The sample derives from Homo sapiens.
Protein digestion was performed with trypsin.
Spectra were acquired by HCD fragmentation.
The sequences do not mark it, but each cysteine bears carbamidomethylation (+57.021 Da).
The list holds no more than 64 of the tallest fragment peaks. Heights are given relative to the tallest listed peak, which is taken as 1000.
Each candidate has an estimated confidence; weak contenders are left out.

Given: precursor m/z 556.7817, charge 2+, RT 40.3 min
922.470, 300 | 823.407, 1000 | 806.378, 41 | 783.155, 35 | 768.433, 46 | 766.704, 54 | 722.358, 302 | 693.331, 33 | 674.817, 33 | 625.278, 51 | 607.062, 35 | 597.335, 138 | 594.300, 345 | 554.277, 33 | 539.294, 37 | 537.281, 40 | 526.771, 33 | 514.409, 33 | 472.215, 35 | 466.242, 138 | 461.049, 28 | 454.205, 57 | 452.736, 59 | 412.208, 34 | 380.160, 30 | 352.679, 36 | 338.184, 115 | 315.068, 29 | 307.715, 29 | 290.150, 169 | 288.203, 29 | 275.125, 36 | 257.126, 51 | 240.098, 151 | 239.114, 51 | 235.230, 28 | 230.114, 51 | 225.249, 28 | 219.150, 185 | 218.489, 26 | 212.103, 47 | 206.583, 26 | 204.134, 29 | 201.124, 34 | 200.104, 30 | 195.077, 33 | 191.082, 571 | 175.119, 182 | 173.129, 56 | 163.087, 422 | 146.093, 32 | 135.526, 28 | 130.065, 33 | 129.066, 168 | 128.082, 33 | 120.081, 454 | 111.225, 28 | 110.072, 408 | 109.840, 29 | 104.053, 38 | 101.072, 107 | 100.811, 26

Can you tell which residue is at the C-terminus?
That is arginine (R).

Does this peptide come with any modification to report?
Yes, list carbamylation on the N-terminus.

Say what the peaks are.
{"175.119": "y1", "338.184": "y2", "466.242": "y3", "594.300": "y4", "722.358": "y5", "823.407": "y6", "412.208": "y6++", "922.470": "y7", "191.082": "b1", "290.150": "b2", "806.378": "y6-NH3", "452.736": "y7-H2O++", "163.087": "a1", "173.129": "int VT-CO", "201.124": "int VT", "212.103": "int TQ-H2O", "230.114": "int TQ", "257.126": "int QQ", "101.072": "Imm-Q", "120.081": "Imm-F"}

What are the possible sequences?
* [Carbamyl]-FVTQQQYR (99%)

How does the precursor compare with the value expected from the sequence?
We calculate m/z 556.7778, so the error is +7.0 ppm.

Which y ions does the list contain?
y1, y2, y3, y4, y5, y6 and y7.

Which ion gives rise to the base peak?
Peak at m/z 823.407, assigned y6: the last 6 residues (TQQQYR), charge 1+.

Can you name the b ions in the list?
b1 and b2.